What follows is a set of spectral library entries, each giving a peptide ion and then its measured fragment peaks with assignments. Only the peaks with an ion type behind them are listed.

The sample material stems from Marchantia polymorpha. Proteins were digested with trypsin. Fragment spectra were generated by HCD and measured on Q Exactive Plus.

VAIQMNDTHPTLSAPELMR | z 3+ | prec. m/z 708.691
101.071 → 94 imm(Q); 110.071 → 143 imm(H); 143.117 → 364 a2
157.133 → 138 int. AI-28; 171.112 → 603 b2; 175.118 → 88 y1
185.127 → 60 int. AI; 239.113 → 99 int. TH; 242.149 → 271 int. IQ
284.196 → 113 b3; 313.185 → 88 int. AIQ; 323.172 → 93 y5^2
412.253 → 46 b4; 419.243 → 76 y3; 468.181 → 39 int. NDTH
557.798 → 92 y10^2; 617.321 → 47 y11-18^2; 626.326 → 96 y11^2
645.336 → 224 y5; 676.853 → 79 y12^2; 716.371 → 91 y6
734.364 → 60 y13^2; 782.869 → 35 y14-17^2; 791.385 → 256 y14^2
803.406 → 182 y7; 848.395 → 95 y15-17^2; 856.905 → 669 y15^2
911.929 → 186 y16-18^2; 912.423 → 633 y16-17^2; 916.486 → 103 y8
920.935 → 292 y16^2; 921.440 → 365 y16^2 iso1; 968.962 → 42 y17-17^2
977.478 → 239 y17^2; 1004.486 → 50 y18-17^2; 1012.998 → 134 y18^2
1017.531 → 78 y9; 1096.581 → 42 y10-18; 1114.588 → 1000 y10
1251.644 → 72 y11
ID confidence: almost certain

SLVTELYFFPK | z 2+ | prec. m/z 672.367
102.055 → 19 imm(E); 120.081 → 112 imm(F); 129.102 → 65 y1-18
130.086 → 30 y1-17; 136.075 → 55 imm(Y); 147.112 → 88 y1
173.128 → 1000 a2; 183.112 → 42 b2-18; 185.164 → 34 int. LV-28
201.123 → 951 b2; 203.102 → 25 int. TE-28; 213.159 → 21 int. LV
215.138 → 35 int. EL-28; 226.154 → 55 y2-18; 231.096 → 78 int. TE
243.134 → 16 int. EL; 244.164 → 402 y2; 277.154 → 23 int. LY
300.190 → 88 b3; 311.138 → 32 int. YF; 312.155 → 47 int. VTE-18
330.164 → 23 int. VTE; 344.179 → 54 int. TEL; 383.227 → 27 b4-18
391.232 → 235 y3; 401.237 → 34 b4; 406.196 → 21 int. ELY
424.221 → 46 int. LYF; 443.247 → 29 int. LVTE; 507.246 → 46 int. TELY
512.271 → 26 b5-18; 538.299 → 114 y4; 563.299 → 25 y9-18^2
625.353 → 22 b6-18; 701.363 → 164 y5; 814.447 → 187 y6
943.488 → 165 y7; 1044.536 → 493 y8; 1125.594 → 18 y9-18
1143.605 → 234 y9
ID confidence: almost certain

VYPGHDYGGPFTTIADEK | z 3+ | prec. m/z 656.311
110.071 → 161 imm(H); 120.081 → 25 imm(F); 129.102 → 115 y1-18
130.086 → 49 y1-17; 136.075 → 1000 imm(Y); 147.112 → 117 y1
155.081 → 38 int. PG; 195.087 → 28 int. GH; 235.143 → 973 a2
253.092 → 59 int. HD; 258.144 → 141 y2-18; 263.138 → 199 b2
276.154 → 238 y2; 292.139 → 99 int. PGH; 391.176 → 130 y3
407.166 → 187 int. PGHD; 462.218 → 244 y4; 511.262 → 57 y9^2
570.229 → 95 int. PGHDY; 575.302 → 161 y5; 627.250 → 44 int. PGHDYG
676.349 → 195 y6; 766.848 → 24 y14-18^2; 775.858 → 129 y14^2
777.396 → 252 y7; 804.368 → 37 y15^2; 843.890 → 77 y16-18^2
844.389 → 90 y16-17^2; 852.894 → 488 y16^2; 924.461 → 83 y8
928.393 → 81 b9-18; 934.424 → 39 y17^2; 946.401 → 138 b9
1021.511 → 40 y9; 1078.540 → 51 y10; 1135.553 → 111 y11
1298.617 → 73 y12; 1413.641 → 67 y13
ID confidence: almost certain

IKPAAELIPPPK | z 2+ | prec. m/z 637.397
102.055 → 51 imm(E); 129.102 → 1000 y1-18; 130.086 → 58 y1-17
147.112 → 103 y1; 226.155 → 120 y2-18; 240.134 → 36 int. PAA
242.184 → 56 b2; 244.164 → 51 y2; 341.216 → 51 y3
369.177 → 36 int. PAAE; 438.270 → 475 y4; 482.258 → 72 int. PAAEL
508.289 → 44 y10-17^2; 516.806 → 289 y10^2; 580.850 → 62 y11^2
595.345 → 62 int. PAAELI; 864.513 → 41 y8; 935.557 → 40 y9
1032.606 → 305 y10
ID confidence: almost certain

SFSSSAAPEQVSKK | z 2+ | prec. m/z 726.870
129.102 → 171 y1-18; 147.113 → 182 y1; 207.113 → 627 a2
235.108 → 351 b2; 322.137 → 171 b3; 362.239 → 100 y3
391.160 → 131 b4-18; 461.303 → 104 y4; 566.297 → 114 y11^2
609.815 → 290 y12^2; 669.354 → 117 int. PEQVSK; 815.459 → 1000 y7
886.501 → 352 y8; 957.530 → 315 y9; 1044.547 → 250 y10
1131.591 → 224 y11; 1218.613 → 287 y12
ID confidence: almost certain

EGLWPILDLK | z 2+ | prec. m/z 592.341
102.055 → 30 a1; 129.102 → 66 y1-18; 130.086 → 20 y1-17
147.113 → 65 y1; 159.091 → 845 imm(W); 169.061 → 61 b2-18
171.112 → 14 int. GL; 183.149 → 81 int. PI-28; 187.071 → 248 b2
211.144 → 80 int. PI; 229.118 → 18 int. LD; 260.196 → 143 y2
272.159 → 25 a3; 282.145 → 43 b3-18; 300.152 → 134 b3
324.228 → 38 int. PIL; 342.202 → 21 int. ILD; 349.726 → 60 y6^2
375.224 → 83 y3; 434.253 → 35 y7-17^2; 439.255 → 270 int. PILD
442.766 → 23 y7^2; 458.238 → 46 a4; 468.223 → 123 b4-18
486.233 → 52 b4; 488.307 → 135 y4; 552.339 → 81 int. PILDL
601.389 → 61 y5; 680.429 → 29 y6-18; 698.443 → 1000 y6
866.520 → 15 y7-18; 884.521 → 217 y7
ID confidence: almost certain